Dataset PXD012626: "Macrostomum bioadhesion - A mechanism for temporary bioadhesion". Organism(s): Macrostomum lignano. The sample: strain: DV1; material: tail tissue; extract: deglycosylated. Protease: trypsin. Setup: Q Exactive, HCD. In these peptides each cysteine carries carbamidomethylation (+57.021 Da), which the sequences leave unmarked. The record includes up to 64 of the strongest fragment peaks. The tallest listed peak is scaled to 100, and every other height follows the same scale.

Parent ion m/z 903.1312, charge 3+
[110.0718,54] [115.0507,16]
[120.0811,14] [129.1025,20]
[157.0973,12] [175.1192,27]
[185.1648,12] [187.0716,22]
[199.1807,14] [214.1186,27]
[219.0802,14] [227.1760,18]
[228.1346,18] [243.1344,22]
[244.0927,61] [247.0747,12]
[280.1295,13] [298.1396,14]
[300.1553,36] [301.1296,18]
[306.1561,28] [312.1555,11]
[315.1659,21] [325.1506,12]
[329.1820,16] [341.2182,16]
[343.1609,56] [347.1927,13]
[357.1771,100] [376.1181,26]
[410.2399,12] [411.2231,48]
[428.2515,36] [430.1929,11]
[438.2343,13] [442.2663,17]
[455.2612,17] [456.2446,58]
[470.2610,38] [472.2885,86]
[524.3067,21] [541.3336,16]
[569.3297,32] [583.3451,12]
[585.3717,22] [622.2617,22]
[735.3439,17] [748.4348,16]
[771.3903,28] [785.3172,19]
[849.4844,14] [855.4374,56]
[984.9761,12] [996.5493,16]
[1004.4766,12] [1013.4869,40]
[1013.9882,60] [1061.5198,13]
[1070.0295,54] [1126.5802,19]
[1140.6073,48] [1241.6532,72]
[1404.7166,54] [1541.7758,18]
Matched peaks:
175.12	y1
472.29	y4
585.37	y5
748.43	y6
849.48	y7
996.55	y8
1140.61	y10
1241.65	y11
1404.72	y12
1541.78	y13
771.39	y13^2
855.44	y15^2
984.98	y18^2
1013.49	y19^2
1070.03	y20^2
1126.58	y21^2
157.10	b2
214.12	b3
343.16	b4
456.24	b5
569.33	b6
455.26	y4-17
228.13	y4-17^2
1004.48	y19-18^2
1061.52	y20-17^2
325.15	b4-18
438.23	b5-18
129.10	a2
315.17	a4
428.25	a5
541.33	a6
115.05	internal GG
187.07	internal GE
199.18	internal LI-28
227.18	internal LI
243.13	internal EL
244.09	internal GGE
300.16	internal GEL
301.13	internal HY
306.16	internal PAH
341.22	internal ILGG
357.18	internal GGEL
110.07	immonium H
120.08	immonium F
1013.99	y19^2 M+1
Suggested sequence: VGGELILGGSDPAHYTGSFTYLPVTR (secure)
Modifications: none
Chemical formula: C123H187N31O38
Calculated mass: 2706.3653 Da
Intensity explained: 80%
Bonds covered: 18 of 25
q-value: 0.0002
Precursor neutral mass: 2706.372 Da
Stretches of unproven order: V1-G2, G9-D11, P12-A13, G17-S18, P23-T25